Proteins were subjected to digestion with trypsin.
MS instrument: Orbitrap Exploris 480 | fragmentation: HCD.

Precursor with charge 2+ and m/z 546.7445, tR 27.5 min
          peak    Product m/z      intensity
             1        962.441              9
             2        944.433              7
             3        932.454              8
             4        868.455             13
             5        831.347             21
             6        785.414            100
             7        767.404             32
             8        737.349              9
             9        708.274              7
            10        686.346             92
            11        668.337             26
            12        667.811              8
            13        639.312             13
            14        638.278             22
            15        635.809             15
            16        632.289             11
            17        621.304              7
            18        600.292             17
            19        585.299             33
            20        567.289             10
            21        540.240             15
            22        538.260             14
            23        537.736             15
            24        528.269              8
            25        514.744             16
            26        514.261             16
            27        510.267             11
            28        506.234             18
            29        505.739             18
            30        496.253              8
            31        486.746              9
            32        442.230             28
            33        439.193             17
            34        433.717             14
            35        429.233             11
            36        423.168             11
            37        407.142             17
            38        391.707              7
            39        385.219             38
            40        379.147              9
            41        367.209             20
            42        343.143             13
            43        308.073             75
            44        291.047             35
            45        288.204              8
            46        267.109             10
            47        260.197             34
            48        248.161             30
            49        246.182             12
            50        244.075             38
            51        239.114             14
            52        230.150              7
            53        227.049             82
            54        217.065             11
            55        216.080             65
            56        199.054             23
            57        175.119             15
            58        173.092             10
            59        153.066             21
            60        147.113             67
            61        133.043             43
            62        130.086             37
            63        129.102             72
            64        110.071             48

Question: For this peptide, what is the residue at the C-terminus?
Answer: K, that is, lysine.

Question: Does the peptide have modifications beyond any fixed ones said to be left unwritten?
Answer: Yes, modified as follows: carbamidomethylation on C1 and oxidation on M2.

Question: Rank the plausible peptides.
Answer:
1. C(cam)M(ox)VTAEHTK 99%

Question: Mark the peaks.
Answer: imm H = 110.071; y1-H2O = 129.102; y1-NH3 = 130.086; a1 = 133.043; y1 = 147.113; internal TA = 173.092; y2-H2O = 230.150; internal HT = 239.114; b2-CH4SO = 244.075; y2 = 248.161; internal EH = 267.109; b2 = 308.073; b3-CH4SO = 343.143; y3-H2O = 367.209; a3 = 379.147; y3 = 385.219; b3 = 407.142; b7(2+) = 423.168; internal TAEH = 439.193; y4-H2O = 496.253; y4 = 514.261; parent-CH4SO(2+) = 514.744; parent-H2O(2+) = 537.736; y5-H2O = 567.289; y5 = 585.299; y6-H2O = 668.337; y6 = 686.346; b6 = 708.274; y7-H2O = 767.404; y7 = 785.414; y8-CH4SO = 868.455; y8 = 932.454

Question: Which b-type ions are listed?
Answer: b2, b3, b6 and b7.

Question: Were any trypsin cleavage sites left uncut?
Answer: No, none.

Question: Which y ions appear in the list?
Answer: y1, y2, y3, y4, y5, y6, y7 and y8.

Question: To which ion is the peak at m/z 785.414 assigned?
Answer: The peak at m/z 785.414 is y7: the last 7 residues (VTAEHTK), charge 1+.